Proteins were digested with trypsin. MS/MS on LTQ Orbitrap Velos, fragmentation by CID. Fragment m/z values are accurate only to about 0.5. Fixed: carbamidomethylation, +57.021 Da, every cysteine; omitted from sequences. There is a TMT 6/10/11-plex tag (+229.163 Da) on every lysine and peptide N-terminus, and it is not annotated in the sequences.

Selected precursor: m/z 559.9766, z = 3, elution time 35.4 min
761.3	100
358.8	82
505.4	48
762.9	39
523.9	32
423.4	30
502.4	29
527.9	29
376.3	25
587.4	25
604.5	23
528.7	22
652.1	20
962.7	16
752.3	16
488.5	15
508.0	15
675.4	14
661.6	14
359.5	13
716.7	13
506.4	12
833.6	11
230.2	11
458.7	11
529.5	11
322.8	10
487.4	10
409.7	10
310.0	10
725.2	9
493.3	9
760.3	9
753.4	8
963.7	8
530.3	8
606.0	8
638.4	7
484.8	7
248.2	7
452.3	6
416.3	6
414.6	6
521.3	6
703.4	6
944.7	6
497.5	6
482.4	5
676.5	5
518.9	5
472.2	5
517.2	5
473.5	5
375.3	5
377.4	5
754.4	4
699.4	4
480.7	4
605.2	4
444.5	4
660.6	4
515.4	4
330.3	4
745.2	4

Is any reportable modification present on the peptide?
The answer is no.

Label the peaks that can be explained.
330.3 → a2
358.8 → b5++
376.3 → y1
377.4 → y1 iso1
423.4 → b6++
458.7 → b7++ or y11-H2O+++
487.4 → y2-H2O
493.3 → b8-H2O++
502.4 → b8++
505.4 → y2
506.4 → y2 iso1
587.4 → b10++ or y3-NH3
604.5 → y3
652.1 → b11++ or y10-H2O++
675.4 → y4
676.5 → y4 iso1
699.4 → b5-NH3
833.6 → y6
962.7 → y7
963.7 → y7 iso1

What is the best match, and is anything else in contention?
1) GARSDEASAVEK (confidence 0.99)

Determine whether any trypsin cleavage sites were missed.
Cleavage was missed after R3, for a total of 1.

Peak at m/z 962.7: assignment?
Identity of m/z 962.7: y7 - the last 7 residues (EASAVEK), charge 1+.

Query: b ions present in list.
b5, b6 and b8.

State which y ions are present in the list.
y1, y2, y3, y4, y6 and y7.